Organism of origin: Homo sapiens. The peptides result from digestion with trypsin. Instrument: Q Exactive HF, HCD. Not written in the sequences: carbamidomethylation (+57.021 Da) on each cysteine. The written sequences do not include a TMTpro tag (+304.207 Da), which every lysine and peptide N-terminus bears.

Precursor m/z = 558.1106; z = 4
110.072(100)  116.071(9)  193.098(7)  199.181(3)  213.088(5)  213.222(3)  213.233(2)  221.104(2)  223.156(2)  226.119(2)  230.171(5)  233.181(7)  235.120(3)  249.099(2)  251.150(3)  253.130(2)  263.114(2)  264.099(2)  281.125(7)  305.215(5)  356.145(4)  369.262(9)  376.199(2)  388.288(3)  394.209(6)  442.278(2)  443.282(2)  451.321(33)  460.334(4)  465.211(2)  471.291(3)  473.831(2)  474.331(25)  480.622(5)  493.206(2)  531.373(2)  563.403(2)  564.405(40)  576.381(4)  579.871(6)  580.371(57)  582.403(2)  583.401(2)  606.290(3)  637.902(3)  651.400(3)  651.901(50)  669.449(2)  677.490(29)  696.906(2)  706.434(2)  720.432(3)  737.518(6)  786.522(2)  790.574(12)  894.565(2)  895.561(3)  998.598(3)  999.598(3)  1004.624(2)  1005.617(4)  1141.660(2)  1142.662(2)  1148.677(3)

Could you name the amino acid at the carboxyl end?
The residue is lysine (K).

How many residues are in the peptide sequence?
Residues: 11.

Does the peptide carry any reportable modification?
Yes, it carries methylation on E6.

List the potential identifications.
KPIPDE[Methyl]HLILK
Confidence: 85%

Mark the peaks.
110.07: imm H, 213.09: PD internal, 223.16: HL-CO internal, 251.15: HL internal, 253.13: E[Methyl]H-CO internal, 263.11: E[Methyl]H-H2O internal, 281.13: E[Methyl]H internal, 305.22: tag ion, 356.15: PDE[Methyl] internal, 369.26: b1++, 376.20: E[Methyl]HL-H2O internal, 394.21: E[Methyl]HL internal, 451.32: y1, 474.33: b3++, 480.62: b7+++, 493.21: PDE[Methyl]H internal, 564.41: y2, 580.37: b5++, 606.29: PDE[Methyl]HL internal, 651.90: b6++, 677.49: y3, 720.43: b7++, 737.52: b1, 790.57: y4

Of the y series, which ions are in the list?
y1, y2, y3 and y4.

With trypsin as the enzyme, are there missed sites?
There are none.